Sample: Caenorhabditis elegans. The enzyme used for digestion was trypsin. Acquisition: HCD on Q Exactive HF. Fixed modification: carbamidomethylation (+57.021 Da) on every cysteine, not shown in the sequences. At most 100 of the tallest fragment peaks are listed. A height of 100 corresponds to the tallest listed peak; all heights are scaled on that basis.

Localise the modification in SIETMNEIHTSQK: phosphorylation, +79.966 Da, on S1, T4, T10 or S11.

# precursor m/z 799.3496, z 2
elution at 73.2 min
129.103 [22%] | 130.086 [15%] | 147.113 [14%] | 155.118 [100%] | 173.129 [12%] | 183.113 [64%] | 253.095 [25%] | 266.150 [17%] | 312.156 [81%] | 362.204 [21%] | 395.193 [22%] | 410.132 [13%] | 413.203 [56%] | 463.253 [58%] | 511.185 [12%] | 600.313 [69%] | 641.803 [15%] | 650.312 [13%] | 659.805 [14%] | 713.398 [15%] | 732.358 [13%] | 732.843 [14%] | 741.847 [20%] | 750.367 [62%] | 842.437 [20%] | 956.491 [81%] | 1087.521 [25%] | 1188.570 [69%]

S1 fits b3 at 410.132 and y10 at 1188.570; the alternative, T4, fails to. Localization to S1 is in line with y5 at 600.313, y8 at 956.491 and y10 at 1188.570; localization to T10 is not. Putting the modification on S1 matches y5 at 600.313, y8 at 956.491 and y10 at 1188.570; putting it on S11 does not. The modification is placed on S1, which gives S[Phospho]IETMNEIHTSQK.

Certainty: 99%
Peak labels:
mz,ion
312.156,b3-H3PO4
956.491,y8
1188.570,y10
600.313,y5
183.113,b2-H3PO4
750.367,p-H3PO4(2+)
463.253,y4
413.203,b4-H3PO4
253.095,a2
1087.521,y9
129.103,y1-H2O
362.204,y3
842.437,y7
130.086,y1-NH3
713.398,y6
147.113,y1
650.312,y11-H2O(2+)
410.132,b3
511.185,b4